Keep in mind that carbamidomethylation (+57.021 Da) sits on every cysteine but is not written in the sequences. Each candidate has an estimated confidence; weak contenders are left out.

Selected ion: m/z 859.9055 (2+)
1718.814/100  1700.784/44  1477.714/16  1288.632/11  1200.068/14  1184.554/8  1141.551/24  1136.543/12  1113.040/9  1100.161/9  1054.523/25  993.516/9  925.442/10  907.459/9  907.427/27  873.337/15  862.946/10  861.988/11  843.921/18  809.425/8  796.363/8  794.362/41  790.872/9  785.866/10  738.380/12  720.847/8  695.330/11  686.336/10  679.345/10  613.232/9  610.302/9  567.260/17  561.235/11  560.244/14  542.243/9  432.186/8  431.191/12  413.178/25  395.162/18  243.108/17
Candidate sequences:
- NQSTFSFLDLDFER [99%]
PTMs: none | Cleavages seen: 8 of 13 | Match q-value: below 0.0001 | Source protein: Uncharacterized protein (SAMN05444388_103222, A0A1M5KWP4) | Taxon: Flavobacterium johnsoniae | Neutral mass: 1717.796 Da | Order not fixed by the main ion series: N1-Q2, L10-R14
Annotation:
1718.814/100 [p]  1700.784/44 [n/a]  1477.714/16 [n/a]  1288.632/11 [y10]  1200.068/14 [n/a]  1184.554/8 [n/a]  1141.551/24 [y9]  1136.543/12 [b10-NH3]  1113.040/9 [n/a]  1100.161/9 [n/a]  1054.523/25 [y8]  993.516/9 [n/a]  925.442/10 [b8]  907.459/9 [y7]  907.427/27 [b8-H2O]  873.337/15 [n/a]  862.946/10 [n/a]  861.988/11 [n/a]  843.921/18 [n/a]  809.425/8 [n/a]  796.363/8 [n/a]  794.362/41 [y6]  790.872/9 [n/a]  785.866/10 [n/a]  738.380/12 [n/a]  720.847/8 [n/a]  695.330/11 [y11++]  686.336/10 [y11-H2O++]  679.345/10 [y5]  613.232/9 [n/a]  610.302/9 [n/a]  567.260/17 [n/a]  561.235/11 [b5-NH3]  560.244/14 [b5-H2O]  542.243/9 [n/a]  432.186/8 [n/a]  431.191/12 [b4]  413.178/25 [b4-H2O]  395.162/18 [n/a]  243.108/17 [b2]

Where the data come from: In terms of species, the sample is from Flavobacterium johnsoniae. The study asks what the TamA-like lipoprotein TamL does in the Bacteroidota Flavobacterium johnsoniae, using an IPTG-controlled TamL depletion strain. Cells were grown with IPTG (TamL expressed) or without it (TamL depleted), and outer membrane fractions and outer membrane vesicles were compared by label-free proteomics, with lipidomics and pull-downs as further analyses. The sample: medium: CYE medium. Enzyme used for proteolysis: trypsin. The instrument was timsTOF Pro.